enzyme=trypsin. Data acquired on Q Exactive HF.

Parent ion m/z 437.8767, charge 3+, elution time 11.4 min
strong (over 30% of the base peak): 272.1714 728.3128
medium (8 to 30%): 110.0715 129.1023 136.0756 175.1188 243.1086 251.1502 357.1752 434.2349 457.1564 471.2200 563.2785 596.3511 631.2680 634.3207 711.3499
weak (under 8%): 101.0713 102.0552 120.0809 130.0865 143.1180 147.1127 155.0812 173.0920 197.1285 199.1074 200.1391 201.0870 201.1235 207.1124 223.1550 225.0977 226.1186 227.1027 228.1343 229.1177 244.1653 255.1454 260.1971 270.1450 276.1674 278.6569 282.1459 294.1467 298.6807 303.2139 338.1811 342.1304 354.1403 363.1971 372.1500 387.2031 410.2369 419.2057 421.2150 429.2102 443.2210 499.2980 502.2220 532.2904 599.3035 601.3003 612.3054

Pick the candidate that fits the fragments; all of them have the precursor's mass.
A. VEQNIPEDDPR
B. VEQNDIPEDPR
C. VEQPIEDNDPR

A: VEQNIPEDDPR. b and y ions that find a matching peak: 9 for A, 6 for B and 5 for C.

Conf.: near certain, 99%
Peak identities: 101.0713 (immonium Q), 102.0552 (immonium E), 175.1188 (y1), 199.1074 (internal-PE-28), 200.1391 (internal-NI-28), 201.1235 (a2), 227.1027 (internal-PE), 228.1343 (internal-NI), 229.1177 (b2), 243.1086 (internal-QN), 255.1454 (y2-17), 272.1714 (y2), 342.1304 (internal-PED), 354.1403 (internal-EQN-18), 357.1752 (b3), 372.1500 (internal-EQN), 387.2031 (y3), 443.2210 (a4), 457.1564 (internal-PEDD), 471.2200 (b4), 502.2220 (y4), 631.2680 (y5), 728.3128 (y6)